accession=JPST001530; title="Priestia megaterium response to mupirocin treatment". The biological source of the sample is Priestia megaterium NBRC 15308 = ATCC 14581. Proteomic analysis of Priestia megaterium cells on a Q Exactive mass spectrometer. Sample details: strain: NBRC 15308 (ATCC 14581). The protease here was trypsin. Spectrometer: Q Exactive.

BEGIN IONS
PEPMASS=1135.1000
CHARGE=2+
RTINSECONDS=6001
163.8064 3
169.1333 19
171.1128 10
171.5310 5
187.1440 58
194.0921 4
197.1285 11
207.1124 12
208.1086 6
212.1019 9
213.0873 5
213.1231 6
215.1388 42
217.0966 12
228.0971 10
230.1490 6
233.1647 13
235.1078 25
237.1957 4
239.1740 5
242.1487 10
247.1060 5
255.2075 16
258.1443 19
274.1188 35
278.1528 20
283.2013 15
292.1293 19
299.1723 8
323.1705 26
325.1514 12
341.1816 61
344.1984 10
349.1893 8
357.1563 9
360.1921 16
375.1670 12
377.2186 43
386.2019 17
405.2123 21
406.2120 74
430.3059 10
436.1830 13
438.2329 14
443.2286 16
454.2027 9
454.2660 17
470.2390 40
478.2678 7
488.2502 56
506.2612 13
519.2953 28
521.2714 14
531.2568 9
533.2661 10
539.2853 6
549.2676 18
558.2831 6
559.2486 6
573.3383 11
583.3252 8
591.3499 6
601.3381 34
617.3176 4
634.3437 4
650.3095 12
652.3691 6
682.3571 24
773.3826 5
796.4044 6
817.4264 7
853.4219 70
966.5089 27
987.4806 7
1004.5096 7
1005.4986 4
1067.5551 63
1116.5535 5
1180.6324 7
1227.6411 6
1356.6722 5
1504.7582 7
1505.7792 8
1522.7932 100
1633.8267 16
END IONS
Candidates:
1) TIFSGIQPSGTITLGNYIGAMK - 99%
Modifications: none; Calculated monoisotopic mass: 2268.1824 Da; Matched intensity: 59%; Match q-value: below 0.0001; Order not shown by the fragments: T1-I2, F3-G5, I6-Q7, P8-T11, M21-K22
Peak labels: 171.11 int. GI, 187.14 a2, 197.13 b2-H2O, 207.11 int. FS-CO, 215.14 b2, 217.10 int. FS-H2O, 235.11 int. FS, 242.15 int. IQ, 258.14 int. SGI, 274.12 int. FSG-H2O, 278.15 y2, 292.13 int. FSG, 299.17 int. GIQ, 344.20 b3-H2O, 349.19 y3, 386.20 int. SGIQ, 405.21 int. IFSG, 406.21 y4, 478.27 a5, 488.25 b5-H2O, 506.26 b5, 519.30 y5, 601.34 b6-H2O, 682.36 y6, 796.40 y7, 853.42 y8, 966.51 y9, 1067.56 y10, 1180.63 y11, 1505.78 y15-NH3, 1522.79 y15, 1633.83 y16-NH3